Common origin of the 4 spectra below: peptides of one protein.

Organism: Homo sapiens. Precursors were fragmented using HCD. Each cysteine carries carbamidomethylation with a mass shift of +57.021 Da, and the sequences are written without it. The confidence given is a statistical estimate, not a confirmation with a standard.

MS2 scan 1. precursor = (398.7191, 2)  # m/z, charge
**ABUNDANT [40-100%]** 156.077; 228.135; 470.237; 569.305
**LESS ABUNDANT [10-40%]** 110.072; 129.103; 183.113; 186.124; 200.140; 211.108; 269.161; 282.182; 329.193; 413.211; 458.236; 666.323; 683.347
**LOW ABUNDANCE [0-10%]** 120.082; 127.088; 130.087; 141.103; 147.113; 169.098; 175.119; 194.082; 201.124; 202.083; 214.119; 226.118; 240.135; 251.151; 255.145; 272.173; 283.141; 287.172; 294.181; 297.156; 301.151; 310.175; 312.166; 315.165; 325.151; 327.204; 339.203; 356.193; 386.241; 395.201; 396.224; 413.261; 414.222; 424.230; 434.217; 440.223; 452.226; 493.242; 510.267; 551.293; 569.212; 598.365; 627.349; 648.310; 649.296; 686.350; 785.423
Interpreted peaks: y1 = 156.08; b2 = 228.14; y5 = 470.24; y6 = 569.31; int(SL-H2O) = 183.11; imm(H) = 110.07; b2-NH3 = 211.11; y7 = 683.35; y7-NH3 = 666.32; y2 = 269.16; y4 = 413.21; a2 = 200.14; int(NV-CO) = 186.12; y3 = 356.19; y5-H2O = 452.23; int(SL) = 201.12; y2-H2O = 251.15; y6-H2O = 551.29; b3 = 327.20; int(NV) = 214.12; int(VGGS) = 301.15; int(GGS) = 202.08; y4-H2O = 395.20; b6-H2O = 510.27; int(GGSL) = 315.17; b3-NH3 = 310.18
Possible identities:
- LNVGGSLH, 0.99

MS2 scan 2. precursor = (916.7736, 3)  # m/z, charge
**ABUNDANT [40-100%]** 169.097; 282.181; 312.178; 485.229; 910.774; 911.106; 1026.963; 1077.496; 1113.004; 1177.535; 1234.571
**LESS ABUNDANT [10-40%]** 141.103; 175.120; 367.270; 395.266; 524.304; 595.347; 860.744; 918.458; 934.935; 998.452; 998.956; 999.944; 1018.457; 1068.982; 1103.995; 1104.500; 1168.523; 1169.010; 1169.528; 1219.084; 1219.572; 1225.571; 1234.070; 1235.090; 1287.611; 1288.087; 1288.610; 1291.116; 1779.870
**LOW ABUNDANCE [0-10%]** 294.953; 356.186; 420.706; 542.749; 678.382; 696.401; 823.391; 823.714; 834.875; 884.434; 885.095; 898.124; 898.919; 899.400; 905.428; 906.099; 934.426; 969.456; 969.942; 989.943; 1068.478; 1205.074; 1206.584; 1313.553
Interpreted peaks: precursor-NH3+++ = 911.11; b3 = 282.18; b2 = 169.10; y24++ = 1177.54; y23++ = 1113.00; y21++ = 1026.96; precursor-H2O+++ = 910.77; y7++ = 485.23; y22++ = 1077.50; y2 = 312.18; y25++ iso1 = 1234.57; y24-NH3++ = 1169.01; y1 = 175.12; b5 = 524.30; y23-NH3++ = 1104.50; y22-NH3++ = 1068.98; b4 = 395.27; y24-H2O++ = 1168.52; y25++ = 1234.07; b26++ = 1219.08; y21-NH3++ = 1018.46; y26+++ = 860.74; y20++ iso1 = 998.96; y25-NH3++ = 1225.57; a2 = 141.10; b21 = 1779.87; b27++ = 1287.61; y18++ iso1 = 934.94; b6 = 595.35; y23-H2O++ = 1104.00; a4 = 367.27; y20++ = 998.45; y7 = 969.46; y5++ = 356.19; y6-NH3 = 823.39; y18++ = 934.43; y20-NH3++ = 989.94; y19++ = 969.94; b7 = 696.40; y22-H2O++ = 1068.48; y15++ = 834.88; b7-H2O = 678.38; y8++ = 542.75; y17++ = 898.92; y6++ = 420.71
Possible identities:
- PALLEATGGAAGAGGAGRGEDEENREHR, 0.99

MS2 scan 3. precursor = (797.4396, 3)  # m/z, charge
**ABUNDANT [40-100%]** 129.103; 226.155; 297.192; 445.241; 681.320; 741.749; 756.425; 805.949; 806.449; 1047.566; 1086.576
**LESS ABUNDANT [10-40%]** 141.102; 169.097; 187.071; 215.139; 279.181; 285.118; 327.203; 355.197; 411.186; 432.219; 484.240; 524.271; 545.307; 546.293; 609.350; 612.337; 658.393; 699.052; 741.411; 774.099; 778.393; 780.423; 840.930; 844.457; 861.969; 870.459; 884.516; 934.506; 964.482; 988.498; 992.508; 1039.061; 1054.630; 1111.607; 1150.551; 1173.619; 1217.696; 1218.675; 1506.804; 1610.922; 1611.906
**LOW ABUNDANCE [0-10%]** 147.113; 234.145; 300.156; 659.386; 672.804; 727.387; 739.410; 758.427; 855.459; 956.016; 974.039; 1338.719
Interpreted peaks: y7 = 756.43; y21++ = 1047.57; y1-H2O = 129.10; y16++ iso1 = 806.45; int(PK) = 226.16; y16++ = 805.95; y22+++ iso1 = 741.75; y4 = 445.24; b3 = 297.19; y22+++ = 741.41; b2 = 169.10; b8 = 780.42; int(PSGLE) = 484.24; a2 = 141.10; y10 = 1054.63; y16 = 1610.92; int(LT) = 215.14; y5 = 546.29; y8 = 884.52; y22++ = 1111.61; b10 = 934.51; y17++ = 870.46; int(PSGL) = 355.20; y11 = 1217.70; y17-NH3++ = 861.97; b16 = 1506.80; b13 = 1173.62; y21-NH3++ = 1039.06; b3-H2O = 279.18; y11++ = 609.35; y1 = 147.11; y2 = 234.15; int(GLE) = 300.16; y7-NH3 = 739.41
Possible identities:
- APKPSGLEPGPAAYGLKPLTPNSK, 0.99

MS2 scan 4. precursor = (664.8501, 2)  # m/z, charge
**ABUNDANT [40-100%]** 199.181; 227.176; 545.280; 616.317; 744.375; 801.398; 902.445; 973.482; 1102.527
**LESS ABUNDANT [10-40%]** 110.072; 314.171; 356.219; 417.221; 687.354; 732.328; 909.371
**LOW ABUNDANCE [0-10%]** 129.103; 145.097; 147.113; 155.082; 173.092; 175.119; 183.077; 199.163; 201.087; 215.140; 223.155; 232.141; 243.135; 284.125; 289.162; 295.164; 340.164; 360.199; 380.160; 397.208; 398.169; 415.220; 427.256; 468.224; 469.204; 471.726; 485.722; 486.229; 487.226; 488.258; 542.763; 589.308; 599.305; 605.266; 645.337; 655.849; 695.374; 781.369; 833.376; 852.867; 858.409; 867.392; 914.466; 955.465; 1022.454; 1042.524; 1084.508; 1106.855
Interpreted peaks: y11 = 801.40; y12 = 902.45; a2 = 199.18; y13 = 973.48; y8 = 616.32; y7 = 545.28; b2 = 227.18; y10 = 744.38; y14 = 1102.53; b3 = 356.22; y9 = 687.35; y5 = 417.22; int(LEA) = 314.17; y14-H2O = 1084.51; int(LE) = 243.14; y14-H2O++ = 542.76; b4 = 427.26; b8-H2O = 695.37; y13-H2O = 955.47; int(LEAT) = 415.22; precursor-H2O++ = 655.85; y1 = 175.12; y6 = 488.26; int(EA) = 201.09; y15-H2O++ = 599.31; int(AT) = 173.09; y4 = 360.20; int(LE-CO) = 215.14; y2 = 232.14; int(AT-H2O) = 155.08; int(AT-CO) = 145.10; int(EA-H2O) = 183.08
Possible identities:
- LLEATGGAAGAGGAGR, 0.99

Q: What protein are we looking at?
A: BTB/POZ domain-containing adapter for CUL3-mediated RhoA degradation protein 1 (KCTD13, Q8WZ19).

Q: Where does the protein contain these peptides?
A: APKPSGLEPGPAAYGLKPLTPNSK (18-41), LNVGGSLH (45-52), PALLEATGGAAGAGGAGRGEDEENREHR (277-304), LLEATGGAAGAGGAGR (279-294).

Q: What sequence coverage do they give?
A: Covered: 60 of 329 residues = 18%.